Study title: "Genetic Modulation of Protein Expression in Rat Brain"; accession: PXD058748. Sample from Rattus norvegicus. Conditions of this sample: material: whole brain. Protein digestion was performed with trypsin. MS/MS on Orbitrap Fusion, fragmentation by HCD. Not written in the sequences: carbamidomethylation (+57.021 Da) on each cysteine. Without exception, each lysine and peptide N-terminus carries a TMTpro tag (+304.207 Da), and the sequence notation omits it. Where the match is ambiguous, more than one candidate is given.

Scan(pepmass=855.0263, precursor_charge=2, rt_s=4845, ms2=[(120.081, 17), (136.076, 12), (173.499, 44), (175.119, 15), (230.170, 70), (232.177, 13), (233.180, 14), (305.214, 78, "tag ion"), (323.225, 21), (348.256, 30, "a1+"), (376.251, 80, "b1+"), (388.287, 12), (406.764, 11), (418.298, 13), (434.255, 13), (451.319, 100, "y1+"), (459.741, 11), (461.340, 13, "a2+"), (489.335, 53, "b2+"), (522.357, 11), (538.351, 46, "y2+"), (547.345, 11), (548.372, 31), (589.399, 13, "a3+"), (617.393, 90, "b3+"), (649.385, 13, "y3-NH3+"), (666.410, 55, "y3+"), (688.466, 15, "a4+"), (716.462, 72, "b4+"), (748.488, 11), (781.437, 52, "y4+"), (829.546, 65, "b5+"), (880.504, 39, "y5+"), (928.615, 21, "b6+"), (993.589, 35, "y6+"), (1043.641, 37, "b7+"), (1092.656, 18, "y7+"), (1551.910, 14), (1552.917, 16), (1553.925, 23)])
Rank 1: ALQVLVDQSK
Confidence: almost certain, 99%
Molecular formula: C64[13C]14H135N15[15N]4O22 | Monoisotopic mass: 1708.0380 Da | Precursor error: +0.0 ppm | Cleavages seen: 9 of 9 | Neutral mass: 1708.038 Da